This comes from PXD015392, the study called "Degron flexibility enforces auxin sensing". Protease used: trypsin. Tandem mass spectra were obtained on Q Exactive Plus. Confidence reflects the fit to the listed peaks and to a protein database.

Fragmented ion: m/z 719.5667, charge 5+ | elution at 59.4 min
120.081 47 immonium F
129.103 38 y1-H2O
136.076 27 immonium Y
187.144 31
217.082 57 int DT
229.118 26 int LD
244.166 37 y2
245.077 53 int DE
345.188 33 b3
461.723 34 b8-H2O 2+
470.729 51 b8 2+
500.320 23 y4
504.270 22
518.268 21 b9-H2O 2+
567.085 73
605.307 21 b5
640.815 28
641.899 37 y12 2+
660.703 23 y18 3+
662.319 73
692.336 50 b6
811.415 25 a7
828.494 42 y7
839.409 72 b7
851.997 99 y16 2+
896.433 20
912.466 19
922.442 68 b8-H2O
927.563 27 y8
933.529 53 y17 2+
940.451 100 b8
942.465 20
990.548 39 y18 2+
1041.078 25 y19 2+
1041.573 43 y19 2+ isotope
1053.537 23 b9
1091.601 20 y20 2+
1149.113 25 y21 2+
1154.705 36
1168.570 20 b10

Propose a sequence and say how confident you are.
STRPYSFTLDEDTTNYGTYVKGGIVTQVKQPK, 0.99

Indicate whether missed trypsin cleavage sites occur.
2 (after K21 and K29).

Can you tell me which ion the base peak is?
mz=940.451; ion=b8; description=the first 8 residues (STRPYSFT), charge 1+

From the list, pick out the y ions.
y2, y4, y7, y8, y12, y16, y17, y18, y19, y20 and y21.

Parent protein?
Ubiquitin-activating enzyme E1 1 (UBA1, P93028), residues 294 to 325 (other genes whose proteins hold it: 2).